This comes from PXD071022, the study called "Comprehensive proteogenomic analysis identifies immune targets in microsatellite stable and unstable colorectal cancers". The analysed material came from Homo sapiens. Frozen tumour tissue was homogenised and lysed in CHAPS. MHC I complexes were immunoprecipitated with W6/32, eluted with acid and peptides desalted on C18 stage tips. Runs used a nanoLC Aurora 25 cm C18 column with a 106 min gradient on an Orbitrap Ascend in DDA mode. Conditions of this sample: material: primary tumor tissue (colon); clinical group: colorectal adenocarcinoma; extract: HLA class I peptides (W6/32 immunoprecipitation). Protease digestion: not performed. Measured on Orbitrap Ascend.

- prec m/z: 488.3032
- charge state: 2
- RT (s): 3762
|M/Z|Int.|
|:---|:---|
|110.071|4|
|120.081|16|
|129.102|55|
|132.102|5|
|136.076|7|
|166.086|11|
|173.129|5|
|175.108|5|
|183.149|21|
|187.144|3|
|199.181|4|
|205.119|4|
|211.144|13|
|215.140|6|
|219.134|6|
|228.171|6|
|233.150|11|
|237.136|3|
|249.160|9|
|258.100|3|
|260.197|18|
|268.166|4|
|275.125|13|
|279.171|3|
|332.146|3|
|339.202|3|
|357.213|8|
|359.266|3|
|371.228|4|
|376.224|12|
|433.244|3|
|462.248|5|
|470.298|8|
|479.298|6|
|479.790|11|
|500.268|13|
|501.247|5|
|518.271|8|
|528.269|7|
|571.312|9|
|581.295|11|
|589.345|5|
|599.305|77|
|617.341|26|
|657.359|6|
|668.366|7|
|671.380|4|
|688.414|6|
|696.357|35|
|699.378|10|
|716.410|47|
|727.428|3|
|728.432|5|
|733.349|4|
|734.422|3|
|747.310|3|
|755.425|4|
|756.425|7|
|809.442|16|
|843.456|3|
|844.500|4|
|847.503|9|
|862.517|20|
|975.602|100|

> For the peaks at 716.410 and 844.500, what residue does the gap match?
Gap 128.090: lysine (K), residue mass 128.095.

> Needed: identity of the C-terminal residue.
Leucine or isoleucine, written L/I.

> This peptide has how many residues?
9 residues long.

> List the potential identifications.
KGNFAVVKL
Chance of being right: 98%

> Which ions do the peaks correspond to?
132.10: y1
260.20: y2
359.27: y3
847.50: y8
518.27: b5
617.34: b6
716.41: b7
844.50: b8
501.25: b5-NH3
699.38: b7-NH3
589.35: a6
688.41: a7
479.30: parent-H2O++
479.79: parent-NH3++
975.60: parent
120.08: immonium F

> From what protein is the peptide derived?
Serine/threonine-protein kinase SIK1 (SIK1, P57059), residues 35 to 43; number of other genes with the same peptide: 1.